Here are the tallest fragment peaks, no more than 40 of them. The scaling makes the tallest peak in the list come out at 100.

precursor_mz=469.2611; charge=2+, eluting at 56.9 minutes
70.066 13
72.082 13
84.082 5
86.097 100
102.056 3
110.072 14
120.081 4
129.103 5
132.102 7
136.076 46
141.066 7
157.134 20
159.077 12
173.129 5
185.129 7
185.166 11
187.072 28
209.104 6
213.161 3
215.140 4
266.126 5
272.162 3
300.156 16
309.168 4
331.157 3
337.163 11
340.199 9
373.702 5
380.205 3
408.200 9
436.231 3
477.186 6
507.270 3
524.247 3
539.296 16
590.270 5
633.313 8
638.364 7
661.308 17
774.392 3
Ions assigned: 72.082 imm(V) | 86.097 imm(L/I) | 102.056 imm(E) | 110.072 imm(H) | 132.102 y1+ | 159.077 a2+ | 185.129 y2-H2O+ | 185.166 LV-CO internal | 187.072 b2+ | 209.104 AH internal | 213.161 LV internal | 266.126 GAH internal | 272.162 a3+ | 300.156 b3+ | 337.163 AGAH internal | 340.199 y3+ | 539.296 y6+ | 638.364 y7+
Ranked matches:
1. GELVAGAHAL (confidence 99%)
Mods: none
Monoisotopic mass: 936.5029 Da
Precursor mass error: +5.1 ppm
Backbone bonds with an ion: 5 of 9
Stretches of unproven order: G1-E2, A5-A7, H8-A9

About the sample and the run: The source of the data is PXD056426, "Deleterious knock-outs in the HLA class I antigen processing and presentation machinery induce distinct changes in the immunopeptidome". Organism(s): Homo sapiens. Sample conditions: strain: HAP1; material: cultured cells; extract: HLA class I immunopeptides (W6/32 immunoprecipitation). No protease was added before measurement. Instrument and fragmentation method: Q Exactive HF, HCD.